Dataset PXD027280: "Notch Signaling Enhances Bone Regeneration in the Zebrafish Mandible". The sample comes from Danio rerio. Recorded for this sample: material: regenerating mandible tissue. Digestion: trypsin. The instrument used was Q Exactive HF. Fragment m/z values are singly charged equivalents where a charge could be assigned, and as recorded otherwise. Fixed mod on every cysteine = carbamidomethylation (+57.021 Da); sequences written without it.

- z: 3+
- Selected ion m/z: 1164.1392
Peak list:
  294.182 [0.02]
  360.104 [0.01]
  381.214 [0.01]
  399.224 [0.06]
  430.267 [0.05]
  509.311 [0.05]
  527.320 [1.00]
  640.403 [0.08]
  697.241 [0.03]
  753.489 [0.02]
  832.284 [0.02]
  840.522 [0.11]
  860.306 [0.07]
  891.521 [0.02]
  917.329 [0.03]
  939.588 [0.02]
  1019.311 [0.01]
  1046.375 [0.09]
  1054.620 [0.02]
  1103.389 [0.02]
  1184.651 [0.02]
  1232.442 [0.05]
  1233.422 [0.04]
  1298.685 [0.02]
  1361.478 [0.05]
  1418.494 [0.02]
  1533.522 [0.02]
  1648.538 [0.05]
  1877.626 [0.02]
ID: DVDDHDYGEGEEGDDGGDGEEDEDVSLLPPVSK (prob. 0.99)
Mods: none
Cleavages seen: 19 of 32
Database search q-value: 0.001
Source protein: Calpain-12 isoform X1 (capn12, A0A8M2BLA7)
Order taken from the database: D1-D6, G16-D18, G19-E21, D22-E23, P30-K33
What each peak is: 430.267 is y4, 527.320 is y5, 640.403 is y6, 753.489 is y7, 840.522 is y8, 939.588 is y9, 1054.620 is y10, 1298.685 is y12, 697.241 is b6, 860.306 is b7, 917.329 is b8, 1046.375 is b9, 1103.389 is b10, 1232.442 is b11, 1361.478 is b12, 1418.494 is b13, 1533.522 is b14, 1648.538 is b15, 1877.626 is b18, 509.311 is y5-H2O, 294.182 is internal PPV, 360.104 is internal DED, 381.214 is internal PPVS